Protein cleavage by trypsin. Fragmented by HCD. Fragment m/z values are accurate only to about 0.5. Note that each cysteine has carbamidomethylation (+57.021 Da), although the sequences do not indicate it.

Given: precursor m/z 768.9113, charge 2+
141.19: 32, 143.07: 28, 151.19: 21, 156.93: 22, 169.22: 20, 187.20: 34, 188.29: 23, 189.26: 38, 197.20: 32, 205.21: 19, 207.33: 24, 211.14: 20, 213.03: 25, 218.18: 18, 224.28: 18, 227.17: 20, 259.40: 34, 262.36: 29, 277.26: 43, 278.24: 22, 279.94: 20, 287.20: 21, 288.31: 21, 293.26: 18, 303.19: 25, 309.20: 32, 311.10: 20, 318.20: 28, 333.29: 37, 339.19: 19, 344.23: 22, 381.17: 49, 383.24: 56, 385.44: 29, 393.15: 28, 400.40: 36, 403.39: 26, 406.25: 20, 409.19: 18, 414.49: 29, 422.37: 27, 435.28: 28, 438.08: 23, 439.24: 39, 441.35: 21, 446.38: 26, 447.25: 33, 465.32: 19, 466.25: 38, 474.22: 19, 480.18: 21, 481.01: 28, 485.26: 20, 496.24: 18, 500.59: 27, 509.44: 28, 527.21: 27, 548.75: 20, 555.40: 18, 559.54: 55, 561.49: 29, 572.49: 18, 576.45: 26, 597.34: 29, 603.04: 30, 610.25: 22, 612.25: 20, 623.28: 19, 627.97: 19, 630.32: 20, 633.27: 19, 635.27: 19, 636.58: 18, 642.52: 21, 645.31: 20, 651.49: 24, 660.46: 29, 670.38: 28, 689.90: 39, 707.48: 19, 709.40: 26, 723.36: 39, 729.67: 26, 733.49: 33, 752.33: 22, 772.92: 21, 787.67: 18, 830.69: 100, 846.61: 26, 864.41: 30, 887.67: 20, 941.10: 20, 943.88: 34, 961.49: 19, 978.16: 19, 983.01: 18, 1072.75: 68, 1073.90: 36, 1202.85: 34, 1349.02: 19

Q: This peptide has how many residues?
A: A total of 14 residues.

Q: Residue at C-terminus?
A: It is lysine (K).

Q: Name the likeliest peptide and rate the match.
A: STFEELSLALLDAK
Posterior probability: 99%

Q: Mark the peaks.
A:
* 189.26 = b2
* 218.18 = y2
* 318.20 = b3-H2O
* 333.29 = y3
* 446.38 = y4
* 447.25 = b4-H2O
* 465.32 = b4
* 559.54 = y5
* 576.45 = b5-H2O
* 707.48 = b6
* 830.69 = y8
* 943.88 = y9
* 1072.75 = y10
* 1073.90 = y10 M+1
* 1349.02 = y12